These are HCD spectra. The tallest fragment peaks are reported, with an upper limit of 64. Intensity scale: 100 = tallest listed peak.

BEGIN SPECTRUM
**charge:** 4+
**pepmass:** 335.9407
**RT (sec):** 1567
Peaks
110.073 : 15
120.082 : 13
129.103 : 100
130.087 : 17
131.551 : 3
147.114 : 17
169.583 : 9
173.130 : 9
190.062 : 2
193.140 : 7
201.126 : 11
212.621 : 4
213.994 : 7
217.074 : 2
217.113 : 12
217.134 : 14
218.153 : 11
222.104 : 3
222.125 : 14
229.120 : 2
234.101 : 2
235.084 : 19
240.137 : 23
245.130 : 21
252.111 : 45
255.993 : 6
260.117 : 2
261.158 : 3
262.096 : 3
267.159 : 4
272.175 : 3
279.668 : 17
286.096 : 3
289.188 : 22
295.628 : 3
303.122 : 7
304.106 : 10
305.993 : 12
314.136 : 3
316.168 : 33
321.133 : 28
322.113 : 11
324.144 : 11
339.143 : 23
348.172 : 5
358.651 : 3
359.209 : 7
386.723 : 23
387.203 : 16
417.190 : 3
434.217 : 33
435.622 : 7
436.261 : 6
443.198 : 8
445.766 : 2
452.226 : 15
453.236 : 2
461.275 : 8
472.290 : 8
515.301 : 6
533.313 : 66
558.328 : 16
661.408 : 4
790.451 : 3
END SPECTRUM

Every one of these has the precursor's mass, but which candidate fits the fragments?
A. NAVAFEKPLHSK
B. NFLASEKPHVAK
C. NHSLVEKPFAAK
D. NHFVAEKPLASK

C = NHSLVEKPFAAK. Matched b and y fragment ions: 1 for A, 2 for B, 11 for C and 2 for D.

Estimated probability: 99%
Peak labels: imm H (110.07); imm F (120.08); y1-H2O (129.10); y1-NH3 (130.09); y1 (147.11); y2-NH3 (201.13); internal PF-CO (217.13); y2 (218.15); internal VE (229.12); b2-H2O (234.10); b2-NH3 (235.08); internal PF (245.13); b2 (252.11); y5(2+) (267.16); y3 (289.19); internal PFA (316.17); b3-H2O (321.13); b3-NH3 (322.11); b3 (339.14); y7-H2O(2+) (386.72); internal PFAA (387.20); b4-H2O (434.22); y4 (436.26); b4 (452.23); y5 (533.31); y6 (661.41); y7 (790.45)